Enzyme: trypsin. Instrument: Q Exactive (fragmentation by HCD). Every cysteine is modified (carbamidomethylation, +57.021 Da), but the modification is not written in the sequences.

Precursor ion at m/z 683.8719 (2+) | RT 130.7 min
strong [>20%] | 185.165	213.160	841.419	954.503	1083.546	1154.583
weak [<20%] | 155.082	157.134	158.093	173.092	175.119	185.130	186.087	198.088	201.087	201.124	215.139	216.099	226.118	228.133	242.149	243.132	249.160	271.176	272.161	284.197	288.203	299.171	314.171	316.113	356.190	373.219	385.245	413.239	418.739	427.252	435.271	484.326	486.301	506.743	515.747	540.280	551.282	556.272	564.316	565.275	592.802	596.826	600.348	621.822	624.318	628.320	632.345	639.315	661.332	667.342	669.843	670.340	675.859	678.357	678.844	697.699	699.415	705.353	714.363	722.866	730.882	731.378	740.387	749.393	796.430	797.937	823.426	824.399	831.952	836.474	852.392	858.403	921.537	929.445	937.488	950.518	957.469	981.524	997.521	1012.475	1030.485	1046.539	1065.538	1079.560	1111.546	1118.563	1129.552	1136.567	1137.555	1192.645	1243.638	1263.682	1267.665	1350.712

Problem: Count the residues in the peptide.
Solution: 11 residues long.

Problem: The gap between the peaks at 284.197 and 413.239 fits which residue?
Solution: The gap amounts to 129.042; the matching residue is glutamate (E) at residue mass 129.043.

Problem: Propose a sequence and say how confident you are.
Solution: VIAELYNEFIR
Estimated confidence: firm, 99%
Close rivals: none

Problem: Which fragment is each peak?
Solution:
- 1154.583: y9
- 185.165: a2
- 841.419: y6
- 954.503: y7
- 213.160: b2
- 1083.546: y8
- 678.357: y5
- 175.119: y1
- 201.087: internal AE
- 314.171: internal IAE
- 284.197: b3
- 413.239: b4
- 173.092: internal AE-CO
- 435.271: y3
- 185.130: internal IA
- 157.134: internal IA-CO
- 1267.665: y10
- 564.316: y4
- 385.245: a4
- 1137.555: y9-NH3
- 288.203: y2
- 215.139: internal EL-CO
- 1065.538: y8-H2O
- 243.132: internal EL
- 661.332: y5-NH3
- 824.399: y6-NH3
- 427.252: internal IAEL
- 158.093: y1-NH3
- 1136.567: y9-H2O
- 271.176: y2-NH3

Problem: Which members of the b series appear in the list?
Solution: b2, b3 and b4.

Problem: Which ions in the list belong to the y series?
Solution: y1, y2, y3, y4, y5, y6, y7, y8, y9 and y10.

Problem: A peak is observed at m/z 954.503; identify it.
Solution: The peak at m/z 954.503 is the ion y7, which here means the last 7 residues (LYNEFIR), charge 1+.

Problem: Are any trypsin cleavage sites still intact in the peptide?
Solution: None.